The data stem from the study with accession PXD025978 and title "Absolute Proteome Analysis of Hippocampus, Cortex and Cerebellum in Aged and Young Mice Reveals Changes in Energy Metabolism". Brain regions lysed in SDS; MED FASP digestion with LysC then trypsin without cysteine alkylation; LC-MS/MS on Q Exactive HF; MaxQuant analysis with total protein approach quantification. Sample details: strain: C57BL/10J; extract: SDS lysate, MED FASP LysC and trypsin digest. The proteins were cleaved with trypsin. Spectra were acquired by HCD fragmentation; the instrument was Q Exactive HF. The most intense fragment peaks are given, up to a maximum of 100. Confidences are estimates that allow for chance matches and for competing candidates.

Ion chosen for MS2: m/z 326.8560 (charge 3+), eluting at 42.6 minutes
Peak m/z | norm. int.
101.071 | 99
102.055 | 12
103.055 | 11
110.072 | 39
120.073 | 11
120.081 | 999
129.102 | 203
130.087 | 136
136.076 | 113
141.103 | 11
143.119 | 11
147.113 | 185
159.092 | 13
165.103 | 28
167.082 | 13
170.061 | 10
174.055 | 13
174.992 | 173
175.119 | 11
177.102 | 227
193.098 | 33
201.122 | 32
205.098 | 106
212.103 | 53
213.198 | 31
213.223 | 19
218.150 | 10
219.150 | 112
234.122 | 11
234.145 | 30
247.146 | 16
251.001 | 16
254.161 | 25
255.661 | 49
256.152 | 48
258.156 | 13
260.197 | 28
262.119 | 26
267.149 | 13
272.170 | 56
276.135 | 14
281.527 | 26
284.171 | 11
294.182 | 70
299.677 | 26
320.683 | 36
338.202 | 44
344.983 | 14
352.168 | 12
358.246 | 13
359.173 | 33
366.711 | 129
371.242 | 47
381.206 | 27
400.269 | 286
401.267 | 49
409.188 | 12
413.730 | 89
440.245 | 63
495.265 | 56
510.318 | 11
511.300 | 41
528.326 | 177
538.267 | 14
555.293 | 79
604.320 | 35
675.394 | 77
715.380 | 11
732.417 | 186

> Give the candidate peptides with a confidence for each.
VFGFQPRK, confident, 99%

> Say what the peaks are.
120.081	Imm-F
400.269	y(3)
177.102	int(FG-CO)
129.102	y(1)-H2O
732.417	y(6)
147.113	y(1)
528.326	y(4)
130.087	y(1)-NH3
366.711	y(6)^2
219.150	a(2)
205.098	int(FG)
101.071	Imm-Q
675.394	y(5)
440.245	y(7)^2
256.152	y(4)-NH3^2
338.202	y(5)^2
511.300	y(4)-NH3
254.161	int(PR)
247.146	b(2)
276.135	int(FQ)
352.168	int(FGF)
715.380	y(6)-NH3
510.318	y(4)-H2O